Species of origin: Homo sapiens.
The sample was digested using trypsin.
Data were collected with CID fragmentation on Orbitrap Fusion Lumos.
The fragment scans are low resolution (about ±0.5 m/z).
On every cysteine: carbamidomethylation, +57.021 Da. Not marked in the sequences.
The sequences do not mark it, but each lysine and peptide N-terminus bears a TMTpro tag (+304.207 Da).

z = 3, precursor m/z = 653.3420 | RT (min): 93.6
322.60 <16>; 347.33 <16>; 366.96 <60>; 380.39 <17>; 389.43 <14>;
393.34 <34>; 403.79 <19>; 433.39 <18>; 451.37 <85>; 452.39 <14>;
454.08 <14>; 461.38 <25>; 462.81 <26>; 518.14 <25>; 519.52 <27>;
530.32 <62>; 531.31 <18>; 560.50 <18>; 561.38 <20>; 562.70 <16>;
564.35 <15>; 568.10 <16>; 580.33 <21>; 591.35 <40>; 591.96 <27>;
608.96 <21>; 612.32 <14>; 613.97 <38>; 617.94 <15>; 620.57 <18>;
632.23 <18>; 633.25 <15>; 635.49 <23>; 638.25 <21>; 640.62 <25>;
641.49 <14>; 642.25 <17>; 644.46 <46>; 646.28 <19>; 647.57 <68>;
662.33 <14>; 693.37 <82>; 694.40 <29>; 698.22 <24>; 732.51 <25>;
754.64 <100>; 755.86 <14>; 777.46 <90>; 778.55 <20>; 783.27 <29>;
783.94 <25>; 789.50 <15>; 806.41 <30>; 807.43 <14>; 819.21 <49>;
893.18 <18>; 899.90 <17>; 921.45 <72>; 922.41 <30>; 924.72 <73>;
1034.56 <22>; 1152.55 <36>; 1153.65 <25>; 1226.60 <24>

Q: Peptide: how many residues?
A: A total of 13 residues.

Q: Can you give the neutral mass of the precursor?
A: 1957.004 Da, the result of (m/z minus 1.00728) times 3.

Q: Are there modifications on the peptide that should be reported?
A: No modifications to list.

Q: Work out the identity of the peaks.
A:
- y3, 393.34
- y4, 530.32
- y5, 693.37
- y5^2, 347.33
- y6, 806.41
- y6^2, 403.79
- y7, 921.45
- y7^2, 461.38
- y8, 1034.56
- y8^2, 518.14
- y9^2, 591.35
- b1, 433.39
- b2, 561.38
- b3, 662.33
- b4, 777.46
- b6^2, 519.52
- b7, 1152.55
- b11^2, 819.21
- parent-18^3, 647.57
- y4 M+1, 531.31
- y5 M+1, 694.40
- b4 M+1, 778.55
- y6 M+1, 807.43
- y7 M+1, 922.41
- b7 M+1, 1153.65

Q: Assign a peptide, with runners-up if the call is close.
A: QQTDFLDIYHAFR 0.99